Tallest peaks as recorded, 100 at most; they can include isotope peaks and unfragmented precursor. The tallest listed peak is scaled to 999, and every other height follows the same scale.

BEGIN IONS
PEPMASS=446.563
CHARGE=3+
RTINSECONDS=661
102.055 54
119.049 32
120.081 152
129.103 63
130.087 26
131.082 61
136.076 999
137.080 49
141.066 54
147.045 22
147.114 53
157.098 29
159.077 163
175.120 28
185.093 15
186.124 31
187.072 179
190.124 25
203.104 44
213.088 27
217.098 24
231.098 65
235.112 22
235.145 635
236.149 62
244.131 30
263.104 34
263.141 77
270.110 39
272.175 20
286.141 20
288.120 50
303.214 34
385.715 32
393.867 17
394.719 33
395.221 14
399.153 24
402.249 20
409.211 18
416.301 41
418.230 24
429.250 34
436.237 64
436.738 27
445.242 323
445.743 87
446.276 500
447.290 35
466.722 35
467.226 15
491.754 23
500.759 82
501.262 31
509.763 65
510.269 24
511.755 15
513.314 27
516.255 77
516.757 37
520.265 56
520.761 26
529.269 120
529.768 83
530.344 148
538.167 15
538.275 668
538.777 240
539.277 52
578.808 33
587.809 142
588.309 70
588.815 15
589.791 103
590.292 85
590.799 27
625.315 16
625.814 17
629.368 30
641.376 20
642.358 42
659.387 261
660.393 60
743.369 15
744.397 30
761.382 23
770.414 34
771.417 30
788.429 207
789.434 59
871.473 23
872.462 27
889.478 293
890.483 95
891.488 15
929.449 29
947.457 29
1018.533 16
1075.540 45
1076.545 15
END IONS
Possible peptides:
1) YVGETEENLRK, secure, 99%
Formula: C57H92N16O21 | Monoisotopic mass: 1336.6623 Da | Intensity explained: 71% | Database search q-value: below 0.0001 | From protein: CDC48 cell division cycle protein family member (MMP0176, Q6M0U2) | Species: Methanococcus maripaludis | Residues whose order the peaks leave open: none
Assigned peaks: 102.055 [imm E], 129.103 [y1-H2O], 130.087 [y1-NH3], 136.076 [imm Y], 137.080 [imm Y iso1], 147.114 [y1], 157.098 [internal VG], 159.077 [internal GE-CO], 187.072 [internal GE], 203.104 [internal ET-CO], 213.088 [internal ET-H2O], 231.098 [internal ET], 235.145 [a2], 236.149 [a2 iso1], 263.141 [b2], 270.110 [internal GET-H2O], 286.141 [internal VGE], 288.120 [internal GET], 303.214 [y2], 385.715 [y6-H2O++], 394.719 [y6++], 395.221 [y6++ iso1], 416.301 [y3], 436.237 [y7-H2O++], 436.738 [y7-H2O++ iso1], 500.759 [y8-H2O++], 501.262 [y8-H2O++ iso1], 509.763 [y8++], 510.269 [y8++ iso1], 513.314 [y4-NH3], 529.269 [y9-H2O++], 529.768 [y9-H2O++ iso1], 530.344 [y4], 538.275 [y9++], 538.777 [y9++ iso1], 539.277 [y9++ iso2], 578.808 [y10-H2O++], 587.809 [y10++], 588.309 [y10++ iso1], 588.815 [y10++ iso2], 641.376 [y5-H2O], 642.358 [y5-NH3], 659.387 [y5], 660.393 [y5 iso1], 770.414 [y6-H2O], 771.417 [y6-H2O iso1], 788.429 [y6], 789.434 [y6 iso1], 871.473 [y7-H2O], 889.478 [y7], 890.483 [y7 iso1], 891.488 [y7 iso2], 1075.540 [y9], 1076.545 [y9 iso1]

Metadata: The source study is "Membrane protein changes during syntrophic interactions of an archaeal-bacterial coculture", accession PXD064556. The study's record names Nitratidesulfovibrio vulgaris str. Hildenborough and Methanococcus maripaludis S2. Recorded for this sample: material: whole cells; medium: CCMA medium, anaerobic, 37 °C; time: stationary phase. Proteins were cut into peptides with trypsin. Run on Orbitrap Exploris 480, fragmented with HCD.